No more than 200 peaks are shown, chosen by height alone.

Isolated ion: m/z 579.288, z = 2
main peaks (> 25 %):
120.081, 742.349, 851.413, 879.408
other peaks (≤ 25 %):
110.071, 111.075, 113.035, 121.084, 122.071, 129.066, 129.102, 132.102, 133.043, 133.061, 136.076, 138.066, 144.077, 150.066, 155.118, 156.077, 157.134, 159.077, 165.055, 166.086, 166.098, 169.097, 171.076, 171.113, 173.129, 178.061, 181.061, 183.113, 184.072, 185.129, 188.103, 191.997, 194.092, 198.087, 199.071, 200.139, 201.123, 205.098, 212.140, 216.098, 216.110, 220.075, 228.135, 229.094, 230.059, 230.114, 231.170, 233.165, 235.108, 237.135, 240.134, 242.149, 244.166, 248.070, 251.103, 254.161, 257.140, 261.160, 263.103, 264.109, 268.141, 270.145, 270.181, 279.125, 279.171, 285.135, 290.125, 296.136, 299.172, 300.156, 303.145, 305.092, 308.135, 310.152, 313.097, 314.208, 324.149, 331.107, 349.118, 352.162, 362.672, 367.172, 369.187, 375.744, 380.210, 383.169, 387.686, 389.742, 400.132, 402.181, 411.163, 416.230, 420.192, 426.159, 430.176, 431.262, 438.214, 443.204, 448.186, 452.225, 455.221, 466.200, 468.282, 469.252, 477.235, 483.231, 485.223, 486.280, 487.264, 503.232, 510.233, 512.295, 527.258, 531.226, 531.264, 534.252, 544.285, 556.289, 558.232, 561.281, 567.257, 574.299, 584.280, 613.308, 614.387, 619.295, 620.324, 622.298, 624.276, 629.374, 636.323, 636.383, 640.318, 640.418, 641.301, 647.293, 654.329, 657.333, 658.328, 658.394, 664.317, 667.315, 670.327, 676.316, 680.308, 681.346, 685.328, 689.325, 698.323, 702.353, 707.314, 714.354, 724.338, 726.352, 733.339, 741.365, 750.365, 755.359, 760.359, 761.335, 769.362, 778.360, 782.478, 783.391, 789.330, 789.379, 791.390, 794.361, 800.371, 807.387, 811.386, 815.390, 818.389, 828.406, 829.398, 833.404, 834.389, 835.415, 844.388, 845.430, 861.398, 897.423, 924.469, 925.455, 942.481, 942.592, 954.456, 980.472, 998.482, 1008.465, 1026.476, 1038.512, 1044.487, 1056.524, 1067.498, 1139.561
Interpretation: TNPRDTGHFL
Certainty: almost certain, 99%
Matched intensity: 65%
Bond coverage: 9 of 9
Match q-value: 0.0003
Source protein: NADH dehydrogenase [ubiquinone] 1 alpha subcomplex subunit 10, mitochondrial (nuo-4, Q21233)
Residues: 351-360
Ion assignments:
  110.071 Imm-H
  111.075 Imm-H M+1
  120.081 Imm-F
  121.084 Imm-F M+1
  132.102 y1
  159.077 int TG
  188.103 a2
  198.087 b2-H2O
  199.071 b2-NH3
  216.098 b2
  254.161 int PR
  257.140 int HF-CO
  261.160 y2-H2O
  279.171 y2
  285.135 int HF
  296.136 int TGH
  362.672 b7-H2O++
  369.187 int PRD
  411.163 int DTGH
  416.230 y3
  443.204 int TGHF
  452.225 b4-NH3
  469.252 b4
  483.231 int NPRD
  527.258 int PRDTG
  556.289 y5-H2O
  567.257 b5-NH3
  574.299 y5
  584.280 b5
  657.333 a6
  664.317 int PRDTGH
  667.315 b6-H2O
  685.328 b6
  689.325 y6
  714.354 a7
  724.338 b7-H2O
  742.349 b7
  828.406 y7-NH3
  845.430 y7
  851.413 a8
  861.398 b8-H2O
  879.408 b8
  924.469 y8-H2O
  925.455 y8-NH3
  942.481 y8
  998.482 a9
  1008.465 b9-H2O
  1026.476 b9
  1038.512 y9-H2O
  1056.524 y9

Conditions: Sample organism: Caenorhabditis elegans. The sample: strain: syp-4::ha(ie29); gfp::cosa-1(meIs8); genotype: HA-tagged SYP-4, GFP-tagged COSA-1; material: meiotic nuclei from germline; time: young adult (48 hours after L1); medium: peptone-enriched nematode growth medium with E. coli OP50; treatment: bait: anti-HA antibody (SYP-4::HA); extract: anti-HA immunoprecipitation, in-gel digestion. enzyme=chymotrypsin.